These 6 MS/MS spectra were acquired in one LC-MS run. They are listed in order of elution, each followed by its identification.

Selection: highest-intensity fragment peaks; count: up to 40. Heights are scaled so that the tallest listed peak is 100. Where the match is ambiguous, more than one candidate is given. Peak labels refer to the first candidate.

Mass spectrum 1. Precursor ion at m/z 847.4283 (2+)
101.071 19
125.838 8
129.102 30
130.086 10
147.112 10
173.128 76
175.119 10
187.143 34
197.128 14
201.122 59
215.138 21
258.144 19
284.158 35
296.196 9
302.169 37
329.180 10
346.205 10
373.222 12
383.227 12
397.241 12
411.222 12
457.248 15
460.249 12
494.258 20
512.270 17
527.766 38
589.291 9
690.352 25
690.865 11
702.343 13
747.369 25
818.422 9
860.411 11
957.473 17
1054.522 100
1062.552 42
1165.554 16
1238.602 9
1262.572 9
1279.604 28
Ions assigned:
- y(1) +K, 147.112
- y(3) +AQ, 346.205
- y(4) +N, 460.249
- y(5) +E, 589.291
- y(9), 1062.552
- y(10) +C, 1165.554
- y(11) +N, 1279.604
- y(13)^2 +TI, 747.369
- b(2) +TV, 201.122
- b(3) +T, 302.169
- y(1)-H2O, 129.102
- y(1)-NH3, 130.086
- y(2)-NH3, 258.144
- y(3)-NH3, 329.180
- y(11)-NH3, 1262.572
- b(3)-H2O, 284.158
- b(4)-H2O, 397.241
- b(5)-NH3, 512.270
- a(2), 173.128
- internal TI-CO, 187.143
- internal TI-H2O, 197.128
- internal TI, 215.138
- internal PFK, 373.222
- Imm-Q, 101.071
Candidate: TVTINCPFKTENAQK - 99%
Calculated monoisotopic mass: 1692.8505 Da

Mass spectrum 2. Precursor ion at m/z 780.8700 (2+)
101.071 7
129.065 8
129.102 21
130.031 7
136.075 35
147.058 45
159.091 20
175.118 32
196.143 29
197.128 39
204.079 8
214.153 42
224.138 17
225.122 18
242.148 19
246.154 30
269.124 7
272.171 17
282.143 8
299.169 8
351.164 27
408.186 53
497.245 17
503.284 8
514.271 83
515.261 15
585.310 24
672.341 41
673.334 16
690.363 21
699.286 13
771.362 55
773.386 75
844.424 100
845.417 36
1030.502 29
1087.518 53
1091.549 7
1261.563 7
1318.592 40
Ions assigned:
- y(1) +R, 175.118
- y(2) +A, 246.154
- y(5) +PGN, 514.271
- y(6) +A, 585.310
- y(8) +M[+15.9949]L, 845.417
- b(2) +QL, 242.148
- b(3) +G, 299.169
- y(5)-NH3, 497.245
- b(2)-H2O, 224.138
- b(2)-NH3, 225.122
- b(3)-NH3, 282.143
- b(7)-NH3, 699.286
- a(1), 101.071
- a(2), 214.153
- internal PGN, 269.124
- Imm-W, 159.091
Candidate: QLGCGWAM[+15.9949]LAPGNAR - 99%
Calculated monoisotopic mass: 1559.7337 Da

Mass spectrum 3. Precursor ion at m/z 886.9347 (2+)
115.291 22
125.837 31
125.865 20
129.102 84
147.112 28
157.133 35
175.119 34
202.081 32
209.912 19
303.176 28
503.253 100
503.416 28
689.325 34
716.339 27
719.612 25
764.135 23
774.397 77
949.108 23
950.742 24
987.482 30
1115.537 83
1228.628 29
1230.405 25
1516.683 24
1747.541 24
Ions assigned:
- y(1) +R, 175.119
- y(2) +Q, 303.176
- y(4) +AE, 503.253
- y(6) +AD, 689.325
- y(9) +NAI, 987.482
- y(10) +Q, 1115.537
- y(11) +L, 1228.628
Candidate: KQCANLQNAIADAEQR - 90%
Calculated monoisotopic mass: 1771.8635 Da

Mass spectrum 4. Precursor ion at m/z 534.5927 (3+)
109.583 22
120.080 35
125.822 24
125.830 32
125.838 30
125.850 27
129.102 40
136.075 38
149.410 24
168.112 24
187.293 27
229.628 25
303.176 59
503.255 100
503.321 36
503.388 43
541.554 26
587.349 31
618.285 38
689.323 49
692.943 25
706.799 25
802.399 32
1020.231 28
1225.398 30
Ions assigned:
- y(2) +QR, 303.176
- y(4) +AE, 503.255
- y(5) +D, 618.285
- y(6) +A, 689.323
- y(7) +I, 802.399
Candidate: QCANLQAAIADAEQR - 90%
Calculated monoisotopic mass: 1600.7628 Da

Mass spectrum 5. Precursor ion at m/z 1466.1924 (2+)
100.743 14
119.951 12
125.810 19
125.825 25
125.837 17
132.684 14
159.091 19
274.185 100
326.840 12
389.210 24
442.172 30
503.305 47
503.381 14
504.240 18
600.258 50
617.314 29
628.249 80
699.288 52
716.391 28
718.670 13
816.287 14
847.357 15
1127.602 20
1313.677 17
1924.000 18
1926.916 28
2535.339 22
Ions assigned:
- y(2) +VR, 274.185
- y(3) +D, 389.210
- y(4) +D, 504.240
- y(6) +VL, 716.391
- y(11), 1127.602
- b(8), 847.357
- b(5)-NH3, 442.172
- b(6)-NH3, 628.249
- b(7)-NH3, 699.288
- Imm-W, 159.091
Candidate: QLGCGWAMSAPGNAQFGQGSGPIVLDDVR - 90%
Calculated monoisotopic mass: 2930.3803 Da

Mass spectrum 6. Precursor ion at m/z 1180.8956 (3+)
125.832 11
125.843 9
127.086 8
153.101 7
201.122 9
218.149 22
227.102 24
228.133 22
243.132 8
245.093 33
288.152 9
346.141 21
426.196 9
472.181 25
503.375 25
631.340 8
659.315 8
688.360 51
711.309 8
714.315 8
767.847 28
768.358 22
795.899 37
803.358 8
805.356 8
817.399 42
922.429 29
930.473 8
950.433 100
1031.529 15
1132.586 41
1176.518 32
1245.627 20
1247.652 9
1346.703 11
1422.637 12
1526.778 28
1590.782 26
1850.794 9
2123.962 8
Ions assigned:
- y(2) +AK, 218.149
- y(6), 631.340
- y(7) +G, 688.360
- y(8) +E, 817.399
- y(9) +L, 930.473
- y(10) +T, 1031.529
- y(11) +T, 1132.586
- y(13) +TL, 1346.703
- y(15) +PM[+15.9949], 1590.782
- y(15)^2, 795.899
- b(7), 803.358
- b(8) +F, 950.433
- b(10) +PE, 1176.518
- b(12)^2 +MN, 711.309
- b(13)^2 +L, 767.847
- y(2)-NH3, 201.122
- internal PE, 227.102
- internal NL, 228.133
- internal LE, 243.132
- internal PM[+15.9949], 245.093
- internal SVT, 288.152
- internal TPM[+15.9949], 346.141
- internal PEMN, 472.181
Candidate: AMTVDREFPEMNLESVTPM[+15.9949]TLTTLEGGNLEAK - 90%
Calculated monoisotopic mass: 3539.6834 Da

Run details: Species listed for the study: Mycobacterium tuberculosis and Homo sapiens. Sample conditions: extract: FASP tryptic digest. The enzyme used for digestion was trypsin. Mass spectrometer: Q Exactive. Fragmentation method: HCD.